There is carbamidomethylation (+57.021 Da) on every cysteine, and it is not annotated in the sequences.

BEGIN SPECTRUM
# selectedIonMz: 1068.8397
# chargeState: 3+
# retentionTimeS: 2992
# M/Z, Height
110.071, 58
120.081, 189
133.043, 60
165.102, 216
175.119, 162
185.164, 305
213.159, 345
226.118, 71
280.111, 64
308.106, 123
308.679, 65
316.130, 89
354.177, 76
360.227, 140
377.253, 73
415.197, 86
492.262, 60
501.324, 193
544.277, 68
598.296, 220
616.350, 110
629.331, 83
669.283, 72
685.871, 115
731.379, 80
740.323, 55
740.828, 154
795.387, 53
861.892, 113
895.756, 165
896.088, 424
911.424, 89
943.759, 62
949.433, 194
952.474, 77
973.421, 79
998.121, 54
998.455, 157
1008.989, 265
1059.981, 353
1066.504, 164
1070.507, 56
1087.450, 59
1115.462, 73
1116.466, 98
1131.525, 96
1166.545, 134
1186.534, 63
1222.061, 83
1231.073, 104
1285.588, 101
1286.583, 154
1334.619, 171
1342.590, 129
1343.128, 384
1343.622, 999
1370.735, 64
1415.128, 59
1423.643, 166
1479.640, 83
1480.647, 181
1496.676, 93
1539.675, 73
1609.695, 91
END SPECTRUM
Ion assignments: y1 +R 175.119 | y4 +GIR 501.324 | y5 +D 616.350 | y5++ 308.679 | y6 +D 731.379 | y9++ +QID 544.277 | y11++ +GI 629.331 | y12 +I 1370.735 | y12++ 685.871 | y17++ 1008.989 | y18++ +D 1066.504 | y20++ +AE 1166.545 | y23++ +PQQ 1343.128 | y25++ +FC 1496.676 | y25+++ 998.121 | b2 +LV 213.159 | b3 +F 360.227 | y7-NH3++ 415.197 | y21-NH3++ 1222.061 | y22-H2O++ 1285.588 | y23-NH3++ 1334.619 | a2 185.164 | internal PQQ 354.177 | internal PQQAED 669.283 | imm. F 120.081 | imm. C(cam) 133.043 | y25+++ iso1 998.455 | y23++ iso1 1343.622
Candidate sequences:
1. LVFCPQQAEDNKCEDIGIQIDDDGIRR: confident
Modified residues: only the fixed ones; Elemental formula: C133H214N40O48S2; Calculated monoisotopic mass: 3203.4976 Da; Precursor error: -0.1 ppm; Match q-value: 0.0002; Source protein: Kunitz-type trypsin inhibitor KTI1 (KTI1, P25272); Organism: Glycine max

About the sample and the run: Sample conditions: organism: Glycine max; material: soybean protein isolate; extract: alkaline extraction, acid precipitation, soluble at pH 7.2, ultrafiltration 3 kDa. Peptides were produced with trypsin as the protease. The spectra come from Orbitrap Exploris 480, and fragmentation was by HCD.